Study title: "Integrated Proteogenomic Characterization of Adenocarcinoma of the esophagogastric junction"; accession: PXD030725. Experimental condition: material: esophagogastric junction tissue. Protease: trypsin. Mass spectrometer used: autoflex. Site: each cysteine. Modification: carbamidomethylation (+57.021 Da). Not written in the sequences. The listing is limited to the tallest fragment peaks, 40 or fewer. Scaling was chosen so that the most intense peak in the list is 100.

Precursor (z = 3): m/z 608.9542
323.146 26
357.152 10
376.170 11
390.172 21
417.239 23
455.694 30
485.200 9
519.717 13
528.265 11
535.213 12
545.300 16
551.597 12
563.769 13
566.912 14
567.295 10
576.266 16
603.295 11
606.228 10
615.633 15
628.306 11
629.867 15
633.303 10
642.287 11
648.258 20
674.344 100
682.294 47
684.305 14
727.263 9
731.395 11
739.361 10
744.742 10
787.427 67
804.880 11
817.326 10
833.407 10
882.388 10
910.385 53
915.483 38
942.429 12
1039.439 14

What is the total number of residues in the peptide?
Its length is 15 residues.

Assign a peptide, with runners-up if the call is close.
- ANHPDFPMQIEQLER (confidence 99%)

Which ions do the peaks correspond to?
[(323.15, "b3"), (390.17, "b7++"), (417.24, "y3"), (455.69, "b8++"), (519.72, "b9++"), (528.27, "y4-NH3"), (535.21, "b5"), (545.30, "y4"), (563.77, "y9-NH3++"), (576.27, "b10++"), (674.34, "y5"), (682.29, "b6"), (787.43, "y6"), (882.39, "a8"), (910.39, "b8"), (915.48, "y7")]